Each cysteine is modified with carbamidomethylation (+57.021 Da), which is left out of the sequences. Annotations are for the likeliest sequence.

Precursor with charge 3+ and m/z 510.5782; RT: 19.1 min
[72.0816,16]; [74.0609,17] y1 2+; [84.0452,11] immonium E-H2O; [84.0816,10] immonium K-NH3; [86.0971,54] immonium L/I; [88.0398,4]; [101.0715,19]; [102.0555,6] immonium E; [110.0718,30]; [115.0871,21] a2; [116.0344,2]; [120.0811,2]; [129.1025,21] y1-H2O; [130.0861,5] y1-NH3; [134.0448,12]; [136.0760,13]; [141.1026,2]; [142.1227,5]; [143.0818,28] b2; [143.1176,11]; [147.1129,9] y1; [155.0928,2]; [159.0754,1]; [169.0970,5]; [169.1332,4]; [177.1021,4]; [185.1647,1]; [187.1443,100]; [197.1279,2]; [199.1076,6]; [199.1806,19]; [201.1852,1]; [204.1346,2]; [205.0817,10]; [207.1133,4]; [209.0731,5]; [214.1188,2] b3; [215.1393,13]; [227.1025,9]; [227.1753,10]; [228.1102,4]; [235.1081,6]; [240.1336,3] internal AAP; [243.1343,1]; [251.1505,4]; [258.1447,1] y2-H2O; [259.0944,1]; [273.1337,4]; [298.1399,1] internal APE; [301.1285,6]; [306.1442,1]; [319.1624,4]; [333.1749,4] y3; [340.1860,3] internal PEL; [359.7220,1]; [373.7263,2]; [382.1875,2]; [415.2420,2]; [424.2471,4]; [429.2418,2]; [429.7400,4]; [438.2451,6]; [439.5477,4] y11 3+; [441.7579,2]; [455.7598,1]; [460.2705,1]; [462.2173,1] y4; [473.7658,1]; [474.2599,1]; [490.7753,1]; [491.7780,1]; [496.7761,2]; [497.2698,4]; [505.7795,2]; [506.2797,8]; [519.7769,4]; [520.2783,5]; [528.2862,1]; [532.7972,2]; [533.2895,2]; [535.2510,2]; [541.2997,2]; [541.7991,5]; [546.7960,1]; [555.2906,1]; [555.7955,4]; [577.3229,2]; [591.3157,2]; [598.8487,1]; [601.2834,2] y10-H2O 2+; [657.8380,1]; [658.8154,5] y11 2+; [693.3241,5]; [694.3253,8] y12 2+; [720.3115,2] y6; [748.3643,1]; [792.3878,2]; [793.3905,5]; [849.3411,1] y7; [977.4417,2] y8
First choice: AAAPELKEEEEGEK
Probability: 0.99
Modifications: none | Formula: C64H104N16O27 | Precursor error: -8.4 ppm | Share of listed intensity explained: 33% | Backbone bonds with an ion: 8 of 13 | From protein: Neurofilament medium polypeptide (NEFM, A0ABI7YX24) | Neutral mass: 1528.713 Da | Order not fixed by the main ion series: P4-L6, G12-E13

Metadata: The sample under study is from Felis catus. Digestion: trypsin. Instrument used: Q Exactive HF. Fragmentation used: HCD.